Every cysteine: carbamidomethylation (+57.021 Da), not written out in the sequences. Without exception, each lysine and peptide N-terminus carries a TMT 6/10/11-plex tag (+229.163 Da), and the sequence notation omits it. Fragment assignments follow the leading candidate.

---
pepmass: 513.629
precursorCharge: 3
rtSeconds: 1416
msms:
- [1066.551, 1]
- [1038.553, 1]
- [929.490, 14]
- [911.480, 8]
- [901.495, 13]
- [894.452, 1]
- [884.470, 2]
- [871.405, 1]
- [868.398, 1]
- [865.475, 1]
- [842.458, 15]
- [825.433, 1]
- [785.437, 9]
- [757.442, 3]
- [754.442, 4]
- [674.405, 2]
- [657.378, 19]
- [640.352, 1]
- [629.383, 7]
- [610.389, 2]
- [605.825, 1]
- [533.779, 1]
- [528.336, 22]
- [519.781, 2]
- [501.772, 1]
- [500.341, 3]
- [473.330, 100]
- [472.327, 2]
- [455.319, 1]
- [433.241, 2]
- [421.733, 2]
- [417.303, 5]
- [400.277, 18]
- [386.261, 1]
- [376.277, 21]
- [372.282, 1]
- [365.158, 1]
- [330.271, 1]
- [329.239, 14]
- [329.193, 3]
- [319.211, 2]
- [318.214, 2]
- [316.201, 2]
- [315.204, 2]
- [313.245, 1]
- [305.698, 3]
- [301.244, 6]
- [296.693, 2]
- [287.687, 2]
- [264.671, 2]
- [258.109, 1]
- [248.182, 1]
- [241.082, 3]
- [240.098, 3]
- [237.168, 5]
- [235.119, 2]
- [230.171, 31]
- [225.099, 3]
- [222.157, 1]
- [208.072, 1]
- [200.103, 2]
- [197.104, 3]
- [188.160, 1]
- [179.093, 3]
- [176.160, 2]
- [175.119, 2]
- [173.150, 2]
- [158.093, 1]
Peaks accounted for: 197.104 = internal SH-28 | 200.103 = internal AQ | 225.099 = internal SH | 230.171 = intact tag | 235.119 = internal HP | 237.168 = y2^2 | 240.098 = internal QE-18 | 258.109 = internal QE | 301.244 = a1 | 305.698 = y3^2 | 329.239 = b1 | 372.282 = a2 | 376.277 = y1 | 400.277 = b2 | 433.241 = y6-17^2 | 455.319 = y2-18 | 473.330 = y2 | 500.341 = a3 | 528.336 = b3 | 533.779 = b8^2 | 605.825 = y9^2 | 610.389 = y3 | 629.383 = a4 | 640.352 = b4-17 | 657.378 = b4 | 754.442 = y5 | 757.442 = a5 | 785.437 = b5 | 825.433 = b6-17 | 842.458 = b6 | 865.475 = y6-17 | 901.495 = a7 | 911.480 = b7-18 | 929.490 = b7 | 1038.553 = a8 | 1066.551 = b8
Match: VAQEQGSHPK, secure
Mods: only the fixed ones
Chemical formula: C61[13C]8H113N17[15N]2O20
Intensity explained: 86%
Bond coverage: 9 of 9
Protein: Myosin-14 (Myh14, Q6URW6)
Location: 576-585
Precursor neutral mass: 1537.865 Da

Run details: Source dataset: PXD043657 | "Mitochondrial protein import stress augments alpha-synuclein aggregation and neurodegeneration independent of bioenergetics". Organism: Mus musculus. Experimental condition: material: spinal cord, Triton X-100 insoluble fraction; extract: 0.5% Triton X-100 insoluble fraction. Peptides were produced with trypsin as the protease. These spectra were measured on Orbitrap Fusion Lumos.